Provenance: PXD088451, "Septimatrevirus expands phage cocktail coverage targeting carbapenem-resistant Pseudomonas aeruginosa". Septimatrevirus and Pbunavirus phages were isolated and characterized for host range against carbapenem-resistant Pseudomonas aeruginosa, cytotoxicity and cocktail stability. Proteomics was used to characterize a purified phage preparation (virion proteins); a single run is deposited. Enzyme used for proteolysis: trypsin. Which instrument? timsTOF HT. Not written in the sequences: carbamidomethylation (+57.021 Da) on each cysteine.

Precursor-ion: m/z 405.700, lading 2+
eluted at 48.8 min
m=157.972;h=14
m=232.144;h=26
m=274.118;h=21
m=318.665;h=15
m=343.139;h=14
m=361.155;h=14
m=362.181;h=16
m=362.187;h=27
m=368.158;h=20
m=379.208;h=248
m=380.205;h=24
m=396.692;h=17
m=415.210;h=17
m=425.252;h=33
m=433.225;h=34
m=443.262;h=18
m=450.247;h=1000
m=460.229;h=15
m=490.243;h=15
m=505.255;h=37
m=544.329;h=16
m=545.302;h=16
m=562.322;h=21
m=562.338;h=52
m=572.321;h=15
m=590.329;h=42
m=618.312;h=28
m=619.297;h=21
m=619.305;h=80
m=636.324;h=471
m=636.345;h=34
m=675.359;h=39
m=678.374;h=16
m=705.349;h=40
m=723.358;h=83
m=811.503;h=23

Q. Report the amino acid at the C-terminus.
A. It is arginine (R).

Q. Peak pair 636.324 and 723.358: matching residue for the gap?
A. Here the gap is 87.034, a match for serine (S) with its residue mass of 87.032.

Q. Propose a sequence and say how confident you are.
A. SSWAFGR - 99%

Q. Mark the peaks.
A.
- 450.247: y4
- 636.324: y5
- 379.208: y3
- 723.358: y6
- 705.349: y6-H2O
- 433.225: y4-NH3
- 232.144: y2
- 619.297: y5-NH3
- 274.118: int(SW)
- 396.692: p-H2O(2+)
- 362.181: y6(2+)
- 318.665: y5(2+)
- 343.139: b3-H2O
- 361.155: b3

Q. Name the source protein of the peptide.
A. Uncharacterized protein (A0A6M4B741, Pseudomonas phage), residues 82 to 88.

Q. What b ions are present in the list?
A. b3.

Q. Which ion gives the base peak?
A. The annotation at m/z 450.247 is y4, which stands for the last 4 residues (AFGR), charge 1+.